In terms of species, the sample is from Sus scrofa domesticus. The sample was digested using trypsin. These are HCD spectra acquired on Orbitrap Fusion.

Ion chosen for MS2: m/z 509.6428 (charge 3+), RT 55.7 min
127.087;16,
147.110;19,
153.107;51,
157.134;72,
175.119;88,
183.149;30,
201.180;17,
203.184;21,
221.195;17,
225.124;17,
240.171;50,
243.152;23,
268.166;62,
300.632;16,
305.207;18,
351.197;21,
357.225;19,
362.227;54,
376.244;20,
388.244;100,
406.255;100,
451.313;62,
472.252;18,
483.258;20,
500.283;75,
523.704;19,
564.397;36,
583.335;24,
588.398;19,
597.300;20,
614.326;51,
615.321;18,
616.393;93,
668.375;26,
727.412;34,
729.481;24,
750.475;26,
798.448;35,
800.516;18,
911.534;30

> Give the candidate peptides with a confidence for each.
{"(itraq8)-TPILAINPIDR": "very high"}

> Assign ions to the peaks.
175.119 y1
500.283 y4
614.326 y5
727.412 y6
798.448 y7
911.534 y8
406.255 b1
616.393 b3
729.481 b4
800.516 b5
483.258 y4-NH3
597.300 y5-NH3
588.398 a3

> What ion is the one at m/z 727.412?
The peak at m/z 727.412 is the ion y6, which here means the last 6 residues (INPIDR), charge 1+.

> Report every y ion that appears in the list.
y1, y4, y5, y6, y7 and y8.

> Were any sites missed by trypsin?
None.

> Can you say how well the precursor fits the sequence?
That is an error of -4.5 ppm, since the calculated m/z is 509.6451.